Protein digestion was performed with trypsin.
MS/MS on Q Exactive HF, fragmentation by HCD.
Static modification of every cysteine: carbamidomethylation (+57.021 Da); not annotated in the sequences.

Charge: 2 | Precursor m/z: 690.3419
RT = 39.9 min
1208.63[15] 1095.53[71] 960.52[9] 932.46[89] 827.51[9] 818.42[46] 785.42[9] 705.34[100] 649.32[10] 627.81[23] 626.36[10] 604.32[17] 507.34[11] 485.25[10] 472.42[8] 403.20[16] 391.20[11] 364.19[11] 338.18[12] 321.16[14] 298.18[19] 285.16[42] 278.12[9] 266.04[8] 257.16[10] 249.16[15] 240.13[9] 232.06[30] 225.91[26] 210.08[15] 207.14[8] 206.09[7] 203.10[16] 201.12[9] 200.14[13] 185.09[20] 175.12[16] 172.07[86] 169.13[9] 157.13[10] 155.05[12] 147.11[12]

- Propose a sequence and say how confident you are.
  GNLYNLGYFYR, probability 99%

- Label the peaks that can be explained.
  175.12 y1, 338.18 y2, 485.25 y3, 705.34 y5, 818.42 y6, 932.46 y7, 1095.53 y8, 1208.63 y9, 172.07 b2, 285.16 b3, 321.16 y2-17, 155.05 b2-17, 257.16 a3, 278.12 internal YN, 391.20 internal NLY

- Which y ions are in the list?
  y1, y2, y3, y5, y6, y7, y8 and y9.

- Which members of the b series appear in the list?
  b2 and b3.

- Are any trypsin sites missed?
  Count: 0.

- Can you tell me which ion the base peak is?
  The signal at m/z 705.34 corresponds to y5, namely the last 5 residues (GYFYR), charge 1+.